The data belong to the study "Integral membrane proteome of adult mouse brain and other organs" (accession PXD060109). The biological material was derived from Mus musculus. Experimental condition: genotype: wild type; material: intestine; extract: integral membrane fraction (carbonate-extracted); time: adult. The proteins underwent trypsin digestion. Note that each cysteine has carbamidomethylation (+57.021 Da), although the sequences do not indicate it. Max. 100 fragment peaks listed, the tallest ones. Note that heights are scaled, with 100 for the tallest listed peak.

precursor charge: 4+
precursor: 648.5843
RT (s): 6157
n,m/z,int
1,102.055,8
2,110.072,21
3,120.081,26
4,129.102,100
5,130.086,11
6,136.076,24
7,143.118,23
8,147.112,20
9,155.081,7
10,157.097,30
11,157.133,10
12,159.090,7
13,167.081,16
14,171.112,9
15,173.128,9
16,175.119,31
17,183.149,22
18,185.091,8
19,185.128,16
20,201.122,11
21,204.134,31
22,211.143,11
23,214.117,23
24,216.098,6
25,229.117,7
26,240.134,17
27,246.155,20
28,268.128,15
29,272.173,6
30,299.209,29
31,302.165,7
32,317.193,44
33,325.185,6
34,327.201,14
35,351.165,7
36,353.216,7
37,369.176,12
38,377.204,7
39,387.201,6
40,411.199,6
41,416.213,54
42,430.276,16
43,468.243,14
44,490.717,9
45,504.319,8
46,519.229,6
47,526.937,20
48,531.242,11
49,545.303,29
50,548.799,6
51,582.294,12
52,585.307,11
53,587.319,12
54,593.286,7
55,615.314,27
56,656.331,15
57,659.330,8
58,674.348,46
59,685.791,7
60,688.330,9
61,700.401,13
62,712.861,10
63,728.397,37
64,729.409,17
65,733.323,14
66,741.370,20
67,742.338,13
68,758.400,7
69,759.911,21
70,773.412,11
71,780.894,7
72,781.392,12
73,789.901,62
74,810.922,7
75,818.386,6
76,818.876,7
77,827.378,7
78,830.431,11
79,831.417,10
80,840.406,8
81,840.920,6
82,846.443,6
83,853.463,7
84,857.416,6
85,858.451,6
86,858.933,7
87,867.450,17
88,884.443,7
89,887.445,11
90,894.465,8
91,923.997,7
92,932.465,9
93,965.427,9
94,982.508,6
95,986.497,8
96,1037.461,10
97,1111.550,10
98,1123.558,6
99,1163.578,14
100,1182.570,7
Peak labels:
147.112,y1+
204.134,y2+
416.213,y4+
531.242,y5+
659.330,y6+
758.400,y7+
887.445,y8+
1123.558,y10+
712.861,y13++
741.370,y14++
789.901,y15++
526.937,y15+++
932.465,y18++
240.134,b2+
369.176,b3+
185.091,b3++
468.243,b4+
615.314,b5+
728.397,b6+
129.102,y1-H2O+
130.086,y1-NH3+
780.894,y15-H2O++
781.392,y15-NH3++
831.417,y16-H2O++
351.165,b3-H2O+
894.465,b8-H2O+
587.319,a5+
700.401,a6+
325.185,int(PGLG)
593.286,int(PGLGMH)
102.055,imm(E)
110.072,imm(H)
120.081,imm(F)
Best hit: (-17.03)-QKEVFLPSTPGLGMHVEVKDPDGK
Chance of being right: 0.99
Precursor mass error: -0.8 ppm | Explained intensity: 43% | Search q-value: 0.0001 | Protein match: Transmembrane emp24 domain-containing protein 4 (Tmed4, Q8R1V4) | Protein positions: 64-87 | Organism: Mus musculus | Measured neutral mass: 2590.308 Da